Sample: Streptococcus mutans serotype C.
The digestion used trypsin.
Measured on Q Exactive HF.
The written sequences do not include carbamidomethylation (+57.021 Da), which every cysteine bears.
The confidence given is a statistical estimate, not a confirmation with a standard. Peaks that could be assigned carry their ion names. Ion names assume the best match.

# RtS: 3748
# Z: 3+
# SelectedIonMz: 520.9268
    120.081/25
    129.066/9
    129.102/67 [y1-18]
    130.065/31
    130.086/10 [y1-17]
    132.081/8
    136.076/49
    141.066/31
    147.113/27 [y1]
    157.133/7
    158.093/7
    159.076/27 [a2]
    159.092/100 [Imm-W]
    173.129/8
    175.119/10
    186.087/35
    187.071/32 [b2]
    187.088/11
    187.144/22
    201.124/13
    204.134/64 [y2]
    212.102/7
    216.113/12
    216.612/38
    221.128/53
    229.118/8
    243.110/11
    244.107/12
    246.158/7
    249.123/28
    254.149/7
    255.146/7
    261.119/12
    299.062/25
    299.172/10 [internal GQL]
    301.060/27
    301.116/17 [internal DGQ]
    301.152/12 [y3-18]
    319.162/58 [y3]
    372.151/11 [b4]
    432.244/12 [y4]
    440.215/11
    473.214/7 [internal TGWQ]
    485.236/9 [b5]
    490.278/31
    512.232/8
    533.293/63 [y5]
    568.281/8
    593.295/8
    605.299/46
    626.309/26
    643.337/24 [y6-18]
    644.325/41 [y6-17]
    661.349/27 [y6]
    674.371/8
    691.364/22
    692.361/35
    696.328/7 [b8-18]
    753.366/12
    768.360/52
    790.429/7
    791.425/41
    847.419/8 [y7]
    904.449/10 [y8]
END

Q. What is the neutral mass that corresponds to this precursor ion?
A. Mass (neutral) 1559.759 Da, computed as (m/z − 1.00728) × 3.

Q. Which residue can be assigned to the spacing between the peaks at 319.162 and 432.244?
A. The match is leucine or isoleucine (L/I): gap 113.082, residue mass 113.084.

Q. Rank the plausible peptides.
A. ADGQLATGWQTIDGK (confidence 0.99)

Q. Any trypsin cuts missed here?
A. There are none.

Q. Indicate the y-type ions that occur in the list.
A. y1, y2, y3, y4, y5, y6, y7 and y8.

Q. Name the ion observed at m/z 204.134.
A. Peak at m/z 204.134, assigned y2: the last 2 residues (GK), charge 1+.

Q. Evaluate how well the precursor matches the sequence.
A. Expected m/z 520.9266; deviation +0.4 ppm.